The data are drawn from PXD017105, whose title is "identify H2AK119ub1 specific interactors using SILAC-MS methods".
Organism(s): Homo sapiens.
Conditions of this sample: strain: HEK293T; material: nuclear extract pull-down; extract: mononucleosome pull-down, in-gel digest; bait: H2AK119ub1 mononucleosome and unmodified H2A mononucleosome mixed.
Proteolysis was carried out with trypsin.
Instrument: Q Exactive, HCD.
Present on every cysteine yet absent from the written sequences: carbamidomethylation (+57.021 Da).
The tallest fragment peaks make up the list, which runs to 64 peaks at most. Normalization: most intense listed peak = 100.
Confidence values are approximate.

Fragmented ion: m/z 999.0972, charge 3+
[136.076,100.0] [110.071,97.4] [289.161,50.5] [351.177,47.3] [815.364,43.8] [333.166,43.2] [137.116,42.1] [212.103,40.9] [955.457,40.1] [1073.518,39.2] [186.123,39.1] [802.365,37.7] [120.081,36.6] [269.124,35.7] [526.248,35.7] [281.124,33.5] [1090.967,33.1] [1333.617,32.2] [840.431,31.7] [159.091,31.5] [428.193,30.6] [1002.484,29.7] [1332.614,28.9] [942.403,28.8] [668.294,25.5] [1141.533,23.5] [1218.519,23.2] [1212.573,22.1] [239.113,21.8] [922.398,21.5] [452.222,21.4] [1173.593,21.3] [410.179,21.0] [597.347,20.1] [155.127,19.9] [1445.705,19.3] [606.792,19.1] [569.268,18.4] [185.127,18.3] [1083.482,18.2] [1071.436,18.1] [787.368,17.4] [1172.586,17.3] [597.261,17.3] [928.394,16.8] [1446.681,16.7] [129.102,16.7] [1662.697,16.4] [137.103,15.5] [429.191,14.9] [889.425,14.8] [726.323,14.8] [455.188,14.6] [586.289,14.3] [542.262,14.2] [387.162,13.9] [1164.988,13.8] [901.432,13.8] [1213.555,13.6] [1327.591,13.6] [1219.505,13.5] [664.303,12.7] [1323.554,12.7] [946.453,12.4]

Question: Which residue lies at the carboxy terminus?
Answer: Lysine (K).

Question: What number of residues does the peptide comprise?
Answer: Residues: 25.

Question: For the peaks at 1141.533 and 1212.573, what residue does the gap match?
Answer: The peaks are 71.040 apart, matching alanine (A) with residue mass 71.037.

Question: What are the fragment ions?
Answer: y1+ at 155.127, y4+ at 597.347, y6+ at 840.431, y7+ at 955.457, y8+ at 1141.533, y9+ at 1212.573, y9++ at 606.792, y10+ at 1327.591, y10++ at 664.303, y13+ at 1662.697, y18++ at 1090.967, b3+ at 351.177, b4+ at 452.222, b6+ at 668.294, b7+ at 815.364, b10+ at 1083.482, y1-H2O+ at 137.116, b3-H2O+ at 333.166, a2+ at 186.123, a7+ at 787.368, HT internal at 239.113, PGN internal at 269.124, HTTD internal at 455.188, immonium H at 110.071, immonium F at 120.081, immonium Y at 136.076, immonium W at 159.091

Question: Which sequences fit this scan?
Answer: {"NVHTTDFPGNYSGYDDAWDQDR[+10.0083]FEK[+8.0142]": "99%"}

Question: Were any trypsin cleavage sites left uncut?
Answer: No.

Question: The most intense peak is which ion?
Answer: m/z 136.076 is due to immonium Y, that is, the immonium ion of tyrosine.